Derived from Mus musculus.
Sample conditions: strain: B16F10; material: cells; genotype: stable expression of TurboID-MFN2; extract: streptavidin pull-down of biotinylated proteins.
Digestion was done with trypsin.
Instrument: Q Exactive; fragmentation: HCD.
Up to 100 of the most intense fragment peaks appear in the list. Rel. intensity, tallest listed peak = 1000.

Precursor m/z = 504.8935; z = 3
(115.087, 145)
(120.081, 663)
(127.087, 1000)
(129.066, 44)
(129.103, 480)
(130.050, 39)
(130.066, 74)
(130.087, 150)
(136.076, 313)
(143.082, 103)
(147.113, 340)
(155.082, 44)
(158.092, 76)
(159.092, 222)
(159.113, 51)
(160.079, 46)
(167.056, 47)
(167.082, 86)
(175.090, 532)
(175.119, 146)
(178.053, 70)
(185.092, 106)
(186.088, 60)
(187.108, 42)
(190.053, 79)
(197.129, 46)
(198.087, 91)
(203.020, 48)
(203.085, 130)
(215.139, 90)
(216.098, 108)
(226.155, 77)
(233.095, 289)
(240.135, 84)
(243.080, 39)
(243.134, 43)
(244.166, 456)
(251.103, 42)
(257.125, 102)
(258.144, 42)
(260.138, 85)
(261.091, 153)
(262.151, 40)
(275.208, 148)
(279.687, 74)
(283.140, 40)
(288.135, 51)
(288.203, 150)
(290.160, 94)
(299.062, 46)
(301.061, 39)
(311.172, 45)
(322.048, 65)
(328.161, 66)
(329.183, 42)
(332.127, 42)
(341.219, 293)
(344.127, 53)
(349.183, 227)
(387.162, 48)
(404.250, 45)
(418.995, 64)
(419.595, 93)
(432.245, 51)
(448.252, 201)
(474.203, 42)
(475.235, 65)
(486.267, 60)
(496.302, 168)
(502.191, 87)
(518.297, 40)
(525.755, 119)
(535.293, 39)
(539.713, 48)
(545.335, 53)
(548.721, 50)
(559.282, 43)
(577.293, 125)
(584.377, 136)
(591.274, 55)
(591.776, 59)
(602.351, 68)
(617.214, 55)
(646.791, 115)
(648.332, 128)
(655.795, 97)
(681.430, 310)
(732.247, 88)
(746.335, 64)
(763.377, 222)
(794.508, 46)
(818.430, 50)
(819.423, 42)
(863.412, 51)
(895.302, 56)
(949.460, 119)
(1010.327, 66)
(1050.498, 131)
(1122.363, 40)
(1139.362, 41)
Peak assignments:
* 129.10 = y1-H2O
* 130.09 = y1-NH3
* 147.11 = y1
* 159.09 = immonium W
* 175.09 = a2
* 203.09 = b2
* 275.21 = y2
* 332.13 = b3
* 404.25 = y3
* 475.24 = y7++
* 525.76 = y8++
* 535.29 = y4
* 591.27 = y9++
* 591.78 = y9++ iso1
* 646.79 = y10-H2O++
* 655.80 = y10++
* 763.38 = y6
* 949.46 = y7
* 1050.50 = y8
First choice: AMEMTWNNMEKK
Assignment confidence: firm, 99%
Also possible: none close
Modifications: none
Formula: C63H101N17O20S3
Explained intensity: 26%
From protein: Nucleolar transcription factor 1 (Ubtf, P25976)
Protein's organism: Mus musculus
Measured neutral mass: 1511.659 Da
Order not fixed by the main ion series: A1-M2
Likely interfering peptide: QSLPPGLAVK/2 at m/z 505.31, with b2 216.10, b3 329.18, y6 584.38, y7 681.43, y8 794.51